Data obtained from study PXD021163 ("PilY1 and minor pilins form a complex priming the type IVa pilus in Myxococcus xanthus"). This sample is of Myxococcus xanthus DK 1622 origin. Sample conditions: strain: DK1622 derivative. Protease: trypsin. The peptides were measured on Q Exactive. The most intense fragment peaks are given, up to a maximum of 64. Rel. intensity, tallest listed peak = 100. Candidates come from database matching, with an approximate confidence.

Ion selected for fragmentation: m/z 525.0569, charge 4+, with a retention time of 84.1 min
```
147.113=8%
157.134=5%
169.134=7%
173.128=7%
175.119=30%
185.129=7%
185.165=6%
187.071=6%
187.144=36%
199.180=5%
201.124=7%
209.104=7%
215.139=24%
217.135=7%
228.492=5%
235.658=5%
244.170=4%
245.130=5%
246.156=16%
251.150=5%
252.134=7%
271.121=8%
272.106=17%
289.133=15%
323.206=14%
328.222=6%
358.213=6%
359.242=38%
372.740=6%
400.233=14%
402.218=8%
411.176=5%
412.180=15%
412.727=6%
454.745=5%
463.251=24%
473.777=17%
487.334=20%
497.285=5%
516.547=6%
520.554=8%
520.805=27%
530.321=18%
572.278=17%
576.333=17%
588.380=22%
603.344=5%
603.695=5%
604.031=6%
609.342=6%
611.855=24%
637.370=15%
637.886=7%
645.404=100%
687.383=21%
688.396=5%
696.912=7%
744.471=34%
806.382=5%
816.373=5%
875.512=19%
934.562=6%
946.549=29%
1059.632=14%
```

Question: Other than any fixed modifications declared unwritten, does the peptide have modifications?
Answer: Yes (carbamidomethylation on C1).

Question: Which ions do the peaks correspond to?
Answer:
| m/z | ion |
|---|---|
| 175.119 | y1 +R |
| 246.156 | y2 +A |
| 359.242 | y3 +I |
| 487.334 | y4 +K |
| 244.170 | y4++ |
| 588.380 | y5 +T |
| 645.404 | y6 +G |
| 323.206 | y6++ |
| 744.471 | y7 +V |
| 372.740 | y7++ |
| 875.512 | y8 +M |
| 946.549 | y9 +A |
| 473.777 | y9++ |
| 1059.632 | y10 +L |
| 530.321 | y10++ |
| 603.695 | y17+++ |
| 289.133 | b2 +C(+57.02)K |
| 402.218 | b3 +L |
| 252.134 | b4++ +T |
| 687.383 | b6 +LA |
| 412.727 | b7++ +H |
| 463.251 | b8++ +T |
| 576.333 | b10++ +IL |
| 611.855 | b11++ +A |
| 235.658 | y4-NH3++ |
| 696.912 | y13-H2O++ |
| 271.121 | b2-H2O |
| 272.106 | b2-NH3 |
| 603.344 | b11-NH3++ |
| 520.554 | prec-H2O++++ |
| 520.805 | prec-NH3++++ |
| 157.134 | int LA-CO |
| 185.129 | int LA |
| 187.144 | int LT-CO |
| 209.104 | int AH |
| 215.139 | int LT |
| 328.222 | int LTL |
| 604.031 | y17+++ isotope |

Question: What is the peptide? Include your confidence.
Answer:
1. C(+57.02)KLTLAHTILAMVGTKIAR, high

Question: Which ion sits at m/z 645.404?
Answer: At m/z 645.404 the ion is y6, which denotes the last 6 residues (GTKIAR), charge 1+.

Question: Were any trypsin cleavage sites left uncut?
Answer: Count: 2. Location: after K2 and K16.

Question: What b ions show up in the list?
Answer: b2, b3, b4, b6, b7, b8, b10 and b11.